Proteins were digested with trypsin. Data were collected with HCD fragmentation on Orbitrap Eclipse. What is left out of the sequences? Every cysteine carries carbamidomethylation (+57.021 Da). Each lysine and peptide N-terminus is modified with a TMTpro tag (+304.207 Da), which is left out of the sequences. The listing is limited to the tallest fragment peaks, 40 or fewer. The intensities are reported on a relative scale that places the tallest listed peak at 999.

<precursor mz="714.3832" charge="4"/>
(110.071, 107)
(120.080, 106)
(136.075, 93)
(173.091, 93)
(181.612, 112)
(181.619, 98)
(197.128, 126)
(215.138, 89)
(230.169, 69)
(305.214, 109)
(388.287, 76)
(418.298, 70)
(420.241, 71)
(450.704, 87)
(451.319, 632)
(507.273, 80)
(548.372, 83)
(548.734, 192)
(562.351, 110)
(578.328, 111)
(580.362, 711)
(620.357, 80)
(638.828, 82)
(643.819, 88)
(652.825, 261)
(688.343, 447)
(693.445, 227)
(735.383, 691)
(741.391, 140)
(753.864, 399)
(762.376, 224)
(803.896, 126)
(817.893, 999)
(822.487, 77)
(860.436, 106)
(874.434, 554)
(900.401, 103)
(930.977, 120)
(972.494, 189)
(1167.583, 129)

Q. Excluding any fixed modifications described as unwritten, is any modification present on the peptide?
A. No modification to report.

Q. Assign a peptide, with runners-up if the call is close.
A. DSLDPSFTHAMQLLTAEIEK
Reliability: 99%

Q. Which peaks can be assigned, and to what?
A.
110.071  imm(H)
120.080  imm(F)
173.091  int. TA
197.128  int. LT-H2O
215.138  int. LT
305.214  cleaved tag
420.241  b1
451.319  y1
507.273  b2
562.351  y2-H2O
580.362  y2
620.357  b3
643.819  b9-H2O^2
652.825  b9^2
688.343  b10^2
693.445  y3
735.383  b4
753.864  b11^2
817.893  b12^2
822.487  y4
874.434  b13^2
930.977  b14^2
972.494  b15-H2O^2
1167.583  b8